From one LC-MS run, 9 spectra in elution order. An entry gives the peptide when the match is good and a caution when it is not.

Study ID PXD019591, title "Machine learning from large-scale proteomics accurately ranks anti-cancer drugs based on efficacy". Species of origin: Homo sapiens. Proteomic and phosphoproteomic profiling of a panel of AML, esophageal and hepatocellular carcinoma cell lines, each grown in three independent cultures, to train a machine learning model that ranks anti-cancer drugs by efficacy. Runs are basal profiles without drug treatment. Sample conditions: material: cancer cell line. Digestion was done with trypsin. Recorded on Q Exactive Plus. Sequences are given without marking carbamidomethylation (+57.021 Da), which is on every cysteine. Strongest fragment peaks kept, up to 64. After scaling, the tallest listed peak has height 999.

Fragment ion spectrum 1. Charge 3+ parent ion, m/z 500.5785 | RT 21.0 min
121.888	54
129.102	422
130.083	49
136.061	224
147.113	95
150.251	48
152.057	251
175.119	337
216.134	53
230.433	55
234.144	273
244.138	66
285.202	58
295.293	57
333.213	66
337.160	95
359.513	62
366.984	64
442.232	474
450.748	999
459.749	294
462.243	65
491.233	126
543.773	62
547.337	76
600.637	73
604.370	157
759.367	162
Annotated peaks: 147.113 y1 | 234.144 y2 | 333.213 y3 | 547.337 y5 | 604.370 y6 | 285.202 b2 | 129.102 y1-H2O | 216.134 y2-H2O
Shortlist:
1. RKS[+79.9663]SENNGTLVSK (confidence 55%)
2. RKSS[+79.9663]ENNGTLVSK (confidence 45%)
The doubt is over which residue is modified.
Protein's organism: Homo sapiens

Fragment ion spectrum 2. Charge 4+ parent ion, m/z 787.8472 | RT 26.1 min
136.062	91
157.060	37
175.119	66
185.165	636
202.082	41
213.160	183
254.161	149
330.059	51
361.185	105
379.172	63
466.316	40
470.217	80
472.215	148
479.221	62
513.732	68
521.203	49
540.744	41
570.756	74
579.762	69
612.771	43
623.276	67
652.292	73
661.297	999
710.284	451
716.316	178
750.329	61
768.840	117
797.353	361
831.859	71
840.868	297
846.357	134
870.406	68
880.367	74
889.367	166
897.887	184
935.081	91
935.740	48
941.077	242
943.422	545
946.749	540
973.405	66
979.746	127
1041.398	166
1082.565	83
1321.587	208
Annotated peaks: 175.119 y1 | 361.185 y3 | 1041.398 y10 | 521.203 y10^2+ | 710.284 y14^2+ | 213.160 b2 | 466.316 b4 | 1082.565 b12 | 943.422 y10-H3PO4 | 472.215 y10-H3PO4^2+ | 540.744 y11-H3PO4^2+ | 612.771 y13-H3PO4^2+ | 1321.587 y14-H3PO4 | 661.297 y14-H3PO4^2+ | 768.840 y16-H3PO4^2+ | 797.353 y17-H3PO4^2+ | 840.868 y18-H3PO4^2+ | 897.887 y19-H3PO4^2+ | 185.165 a2 | 202.082 SN internal | 254.161 PR internal | 379.172 PGSH internal
Shortlist:
1. LVPRPGSGSSSGSSNSGSQPGSHPGSQS[+79.9663]GSGER (confidence 35%)
2. LVPRPGSGSSSGSSNSGSQPGSHPGSQSGS[+79.9663]GER (confidence 35%)
3. LVPRPGSGSSSGSSNSGSQPGSHPGS[+79.9663]QSGSGER (confidence 15%)
The doubt is over which residue is modified.
Protein's organism: Homo sapiens

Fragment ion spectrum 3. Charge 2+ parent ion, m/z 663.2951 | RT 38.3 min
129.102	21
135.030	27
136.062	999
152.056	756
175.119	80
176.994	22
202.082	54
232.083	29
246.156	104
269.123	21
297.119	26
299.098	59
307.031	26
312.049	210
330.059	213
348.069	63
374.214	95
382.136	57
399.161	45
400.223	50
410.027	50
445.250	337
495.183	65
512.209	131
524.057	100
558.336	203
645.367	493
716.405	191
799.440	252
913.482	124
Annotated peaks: 175.119 y1 | 246.156 y2 | 374.214 y3 | 445.250 y4 | 558.336 y5 | 645.367 y6 | 716.405 y7 | 799.440 y8-H3PO4 | 400.223 y8-H3PO4^2+ | 913.482 y9-H3PO4 | 297.119 b3-H2O | 512.209 b5-H3PO4 | 202.082 SN internal
Shortlist:
1. [+42.0106]-ASNNT[+79.9663]ASIAQAR (confidence 98%)
Chemical formula: C49H85N18O23P | Explained intensity: 44% | Protein's organism: Homo sapiens

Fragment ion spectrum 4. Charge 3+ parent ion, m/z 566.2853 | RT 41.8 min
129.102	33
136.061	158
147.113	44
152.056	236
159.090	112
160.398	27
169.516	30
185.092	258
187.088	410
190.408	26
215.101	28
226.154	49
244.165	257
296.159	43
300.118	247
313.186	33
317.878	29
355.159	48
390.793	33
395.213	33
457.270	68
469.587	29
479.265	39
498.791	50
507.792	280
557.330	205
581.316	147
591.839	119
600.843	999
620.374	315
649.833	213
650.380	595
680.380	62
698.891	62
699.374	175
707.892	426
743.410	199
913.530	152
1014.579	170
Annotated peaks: 147.113 y1 | 244.165 y2 | 649.833 y11^2+ | 699.374 y12^2+ | 185.092 b2 | 300.118 b3 | 129.102 y1-H2O | 226.154 y2-H2O | 313.186 y3-H3PO4 | 620.374 y6-H3PO4 | 913.530 y8-H3PO4 | 457.270 y8-H3PO4^2+ | 1014.579 y9-H3PO4 | 507.792 y9-H3PO4^2+ | 557.330 y10-H3PO4^2+ | 600.843 y11-H3PO4^2+ | 650.380 y12-H3PO4^2+ | 707.892 y13-H3PO4^2+ | 743.410 y14-H3PO4^2+ | 215.101 DV internal | 395.213 THR internal
Shortlist:
1. [+42.0106]-AADVSVTHRPPLS[+79.9663]PK (confidence 99%)
Chemical formula: C71H118N21O25P | Explained intensity: 74% | Protein's organism: Homo sapiens

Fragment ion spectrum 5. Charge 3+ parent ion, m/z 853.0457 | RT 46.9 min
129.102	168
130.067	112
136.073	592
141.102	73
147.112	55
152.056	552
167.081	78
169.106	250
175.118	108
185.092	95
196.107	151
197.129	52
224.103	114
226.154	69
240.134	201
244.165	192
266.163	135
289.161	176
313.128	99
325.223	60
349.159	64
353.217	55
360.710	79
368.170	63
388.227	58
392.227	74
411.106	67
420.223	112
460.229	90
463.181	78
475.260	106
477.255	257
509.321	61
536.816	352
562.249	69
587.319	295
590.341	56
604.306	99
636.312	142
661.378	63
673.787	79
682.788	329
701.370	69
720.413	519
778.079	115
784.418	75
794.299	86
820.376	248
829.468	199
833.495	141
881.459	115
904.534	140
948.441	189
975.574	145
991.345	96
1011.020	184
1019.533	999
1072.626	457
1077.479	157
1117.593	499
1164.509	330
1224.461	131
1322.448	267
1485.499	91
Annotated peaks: 147.112 y1 | 244.165 y2 | 509.321 y4 | 720.413 y6 | 360.710 y6^2+ | 833.495 y7 | 904.534 y8 | 975.574 y9 | 1072.626 y10 | 536.816 y10^2+ | 197.129 b2 | 562.249 b5 | 991.345 b8 | 1322.448 b11 | 1485.499 b12 | 129.102 y1-H2O | 226.154 y2-H2O | 1224.461 b11-H3PO4 | 820.376 prec-H3PO4^3+ | 240.134 PAA internal | 349.159 PNH internal | 353.217 PAAL internal | 463.181 PSYD internal | 477.255 PNHK internal | 136.073 immonium Y
Shortlist:
1. VPSYDS[+79.9663]FDSEDYPAALPNHKPK (confidence 60%)
2. VPSYDSFDS[+79.9663]EDYPAALPNHKPK (confidence 15%)
3. VPS[+79.9663]YDSFDSEDYPAALPNHKPK (confidence 10%)
4. VPSY[+79.9663]DSFDSEDYPAALPNHKPK (confidence 10%)
The doubt is over which residue is modified.
Protein's organism: Homo sapiens

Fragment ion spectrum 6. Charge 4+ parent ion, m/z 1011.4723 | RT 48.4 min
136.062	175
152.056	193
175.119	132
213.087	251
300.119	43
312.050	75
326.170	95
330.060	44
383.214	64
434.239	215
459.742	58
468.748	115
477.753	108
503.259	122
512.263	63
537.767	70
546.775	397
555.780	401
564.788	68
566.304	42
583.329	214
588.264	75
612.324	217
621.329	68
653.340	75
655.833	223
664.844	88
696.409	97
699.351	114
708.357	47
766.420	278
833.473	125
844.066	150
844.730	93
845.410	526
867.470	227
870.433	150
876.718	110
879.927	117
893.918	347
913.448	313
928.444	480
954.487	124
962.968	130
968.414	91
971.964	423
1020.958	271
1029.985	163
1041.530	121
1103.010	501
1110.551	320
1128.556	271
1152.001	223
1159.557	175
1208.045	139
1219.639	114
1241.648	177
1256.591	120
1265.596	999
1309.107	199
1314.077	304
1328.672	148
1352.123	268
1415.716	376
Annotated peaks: 175.119 y1 | 383.214 y3 | 583.329 y5 | 696.409 y6 | 833.473 y7 | 1219.639 y10 | 845.410 y14^2+ | 1020.958 y17^2+ | 1152.001 y19^2+ | 876.718 y22^3+ | 566.304 b5 | 653.340 b6 | 766.420 b7 | 867.470 b8 | 434.239 b8^2+ | 954.487 b9 | 477.753 b9^2+ | 1041.530 b10 | 1128.556 b11 | 564.788 b11^2+ | 1241.648 b12 | 621.329 b12^2+ | 1328.672 b13 | 664.844 b13^2+ | 1415.716 b14 | 708.357 b14^2+ | 537.767 y9-NH3^2+ | 879.927 y15-H3PO4^2+ | 928.444 y16-H3PO4^2+ | 971.964 y17-H3PO4^2+ | 1103.010 y19-H3PO4^2+ | 1159.557 y20-H3PO4^2+ | 1265.596 y22-H3PO4^2+ | 1309.107 y23-H3PO4^2+ | 468.748 b9-H2O^2+ | 512.263 b10-H2O^2+ | 1110.551 b11-H2O | 555.780 b11-H2O^2+ | 612.324 b12-H2O^2+ | 655.833 b13-H2O^2+ | 699.351 b14-H2O^2+ | 213.087 PD internal | 300.119 SPD internal | 326.170 PDI internal | 588.264 PDIFD internal
Shortlist:
1. RPPSQSLTSSSLSSPDIFDSPS[+79.9663]PEEDKEEHISLAHR (confidence 98%)
Chemical formula: C168H265N48O66P | Explained intensity: 73% | Protein's organism: Homo sapiens

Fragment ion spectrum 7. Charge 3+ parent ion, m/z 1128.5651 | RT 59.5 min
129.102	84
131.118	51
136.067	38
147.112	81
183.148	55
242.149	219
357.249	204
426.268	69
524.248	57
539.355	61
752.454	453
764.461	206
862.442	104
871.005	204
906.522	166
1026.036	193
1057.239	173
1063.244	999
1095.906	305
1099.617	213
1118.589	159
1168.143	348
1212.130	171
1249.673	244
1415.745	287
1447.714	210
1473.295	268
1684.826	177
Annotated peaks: 147.112 y1 | 357.249 y3 | 524.248 y4 | 862.442 y7 | 242.149 b2 | 1118.589 b9 | 1447.714 b12 | 129.102 y1-H2O | 426.268 y4-H3PO4 | 539.355 y5-H3PO4 | 764.461 y7-H3PO4 | 752.454 y13-H3PO4^2+ | 1684.826 b15-H3PO4 | 1026.036 b18-H3PO4^2+ | 1095.906 prec-H3PO4^3+
Shortlist:
1. IQFTSLYHKEEAPAS[+79.9663]PLRPLYPQIS[+79.9663]PLK (confidence 85%)
Chemical formula: C151H237N37O47P2 | Explained intensity: 45% | Protein's organism: Homo sapiens

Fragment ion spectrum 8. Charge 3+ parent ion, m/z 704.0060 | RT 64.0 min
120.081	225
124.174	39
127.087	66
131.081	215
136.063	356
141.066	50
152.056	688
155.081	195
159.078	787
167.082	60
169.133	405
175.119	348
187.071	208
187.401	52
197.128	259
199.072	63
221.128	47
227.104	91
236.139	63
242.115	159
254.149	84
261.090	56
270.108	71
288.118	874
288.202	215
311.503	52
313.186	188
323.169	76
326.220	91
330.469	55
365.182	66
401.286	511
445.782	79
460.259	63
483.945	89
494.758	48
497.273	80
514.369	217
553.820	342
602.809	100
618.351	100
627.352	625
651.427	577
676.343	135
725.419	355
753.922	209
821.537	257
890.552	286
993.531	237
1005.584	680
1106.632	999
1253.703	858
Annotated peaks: 175.119 y1 | 288.202 y2 | 401.286 y3 | 514.369 y4 | 651.427 y5 | 326.220 y5^2+ | 821.537 y7 | 602.809 y10^2+ | 676.343 y11^2+ | 159.078 b2 | 288.118 b3 | 890.552 y8-H3PO4 | 445.782 y8-H3PO4^2+ | 1005.584 y9-H3PO4 | 1106.632 y10-H3PO4 | 553.820 y10-H3PO4^2+ | 1253.703 y11-H3PO4 | 627.352 y11-H3PO4^2+ | 725.419 y13-H3PO4^2+ | 753.922 y14-H3PO4^2+ | 141.066 b2-H2O | 270.108 b3-H2O | 131.081 a2 | 127.087 GP-CO internal | 155.081 GP internal | 169.133 PV-CO internal | 187.071 GE internal | 197.128 PV internal | 242.115 SGP internal | 254.149 GPV internal | 261.090 EM internal | 120.081 immonium F
Shortlist:
1. TGEMSGPVFTDS[+79.9663]GIHIILR (confidence 99%)
Chemical formula: C89H145N24O31PS | Explained intensity: 81% | Protein's organism: Homo sapiens

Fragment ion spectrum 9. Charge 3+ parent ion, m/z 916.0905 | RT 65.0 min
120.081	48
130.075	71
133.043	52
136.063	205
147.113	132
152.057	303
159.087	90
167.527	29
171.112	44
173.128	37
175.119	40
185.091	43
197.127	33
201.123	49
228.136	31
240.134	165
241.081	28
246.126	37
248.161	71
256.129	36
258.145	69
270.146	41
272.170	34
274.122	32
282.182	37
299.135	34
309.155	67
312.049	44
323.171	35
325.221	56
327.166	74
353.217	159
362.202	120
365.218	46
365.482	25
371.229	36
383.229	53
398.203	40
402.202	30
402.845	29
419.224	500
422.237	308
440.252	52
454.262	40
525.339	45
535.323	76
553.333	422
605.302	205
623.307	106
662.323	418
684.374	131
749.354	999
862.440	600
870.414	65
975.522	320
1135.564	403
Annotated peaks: 147.113 y1 | 248.161 y2 | 362.202 y3 | 419.224 y4 | 605.302 y5 | 662.323 y6 | 749.354 y7 | 862.440 y8 | 975.522 y9 | 1135.564 y10 | 171.112 b2 | 258.145 b3 | 371.229 b4 | 402.202 y4-NH3 | 623.307 y11-H2O^2+ | 240.134 b3-H2O | 353.217 b4-H2O | 440.252 b5-H3PO4 | 553.333 b6-H3PO4 | 173.128 SI-CO internal | 201.123 SI internal | 246.126 CL-CO internal | 274.122 CL internal | 133.043 immonium C(cam)
Shortlist:
1. VASIS[+79.9663]LPTSCASAGTQCLISGWGNTK (confidence 30%)
2. VASISLPTSCAS[+79.9663]AGTQCLISGWGNTK (confidence 25%)
3. VASISLPTSCASAGT[+79.9663]QCLISGWGNTK (confidence 20%)
4. VASISLPTS[+79.9663]CASAGTQCLISGWGNTK (confidence 10%)
The doubt is over which residue is modified.
Protein's organism: Bos taurus